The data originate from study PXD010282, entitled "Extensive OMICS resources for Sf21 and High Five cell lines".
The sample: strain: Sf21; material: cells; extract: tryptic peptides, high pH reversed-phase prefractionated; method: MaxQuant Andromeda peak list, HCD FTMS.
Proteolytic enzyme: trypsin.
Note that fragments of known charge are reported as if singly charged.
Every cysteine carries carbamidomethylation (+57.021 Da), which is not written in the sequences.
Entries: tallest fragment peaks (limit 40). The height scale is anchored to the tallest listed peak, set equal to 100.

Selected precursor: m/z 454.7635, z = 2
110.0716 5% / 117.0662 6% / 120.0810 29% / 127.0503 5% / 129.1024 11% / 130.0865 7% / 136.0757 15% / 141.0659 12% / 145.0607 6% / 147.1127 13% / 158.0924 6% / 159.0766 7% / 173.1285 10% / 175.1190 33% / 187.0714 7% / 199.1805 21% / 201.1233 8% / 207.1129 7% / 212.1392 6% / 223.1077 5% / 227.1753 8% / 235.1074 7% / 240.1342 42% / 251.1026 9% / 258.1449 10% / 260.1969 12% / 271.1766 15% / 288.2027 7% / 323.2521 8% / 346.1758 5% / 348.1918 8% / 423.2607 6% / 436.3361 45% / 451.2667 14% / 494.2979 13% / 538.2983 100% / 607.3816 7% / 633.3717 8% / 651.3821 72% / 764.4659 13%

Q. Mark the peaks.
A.
175.1190: y1
288.2027: y2
451.2667: y3
538.2983: y4
651.3821: y5
764.4659: y6
145.0607: b2
258.1449: b3
158.0924: y1-NH3
271.1766: y2-NH3
633.3717: y5-H2O
127.0503: b2-H2O
240.1342: b3-H2O
117.0662: a2
173.1285: SL-CO internal
199.1805: LL-CO internal
201.1233: SL internal
223.1077: SY-CO internal
227.1753: LL internal
251.1026: SY internal
136.0757: imm Y

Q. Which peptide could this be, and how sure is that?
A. GSLLSYLR (prob. 0.99)